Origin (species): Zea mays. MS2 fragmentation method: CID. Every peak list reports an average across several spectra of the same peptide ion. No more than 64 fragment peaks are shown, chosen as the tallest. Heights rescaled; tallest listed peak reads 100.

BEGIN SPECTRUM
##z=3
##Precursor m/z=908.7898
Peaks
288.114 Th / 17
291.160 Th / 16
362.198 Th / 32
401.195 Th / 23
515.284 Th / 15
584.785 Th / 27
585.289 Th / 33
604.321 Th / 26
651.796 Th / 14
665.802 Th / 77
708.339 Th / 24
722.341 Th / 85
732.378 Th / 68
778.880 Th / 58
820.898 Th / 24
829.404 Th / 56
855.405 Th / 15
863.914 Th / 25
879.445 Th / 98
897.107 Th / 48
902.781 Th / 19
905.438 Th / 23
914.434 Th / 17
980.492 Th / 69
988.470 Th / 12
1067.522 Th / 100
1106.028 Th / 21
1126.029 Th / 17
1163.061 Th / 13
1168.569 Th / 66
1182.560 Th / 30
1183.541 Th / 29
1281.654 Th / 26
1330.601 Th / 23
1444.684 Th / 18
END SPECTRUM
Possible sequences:
- TADLIAMNHTDFIITSTFQEIAGSK: 0.99
Mods: none
Molecular formula: C120H190N30O40S
Cleavages seen: 13 of 24
Organism: Zea mays
Assignments: 1067.52 is y10, 879.45 is y8, 722.34 is b13^2+, 665.80 is b12^2+, 980.49 is y9, 732.38 is y7, 1168.57 is y11, 778.88 is b14^2+, 829.40 is b15^2+, 585.29 is y11^2+ isotope, 362.20 is y4, 584.79 is y11^2+, 604.32 is y6, 1281.65 is y12, 863.91 is b16-H2O^2+, 820.90 is b15-NH3^2+, 401.20 is b4, 1330.60 is b12, 1106.03 is y20^2+, 902.78 is precursor-H2O^3+, 914.43 is b17-H2O^2+, 288.11 is b3, 291.16 is y3, 988.47 is b18-NH3^2+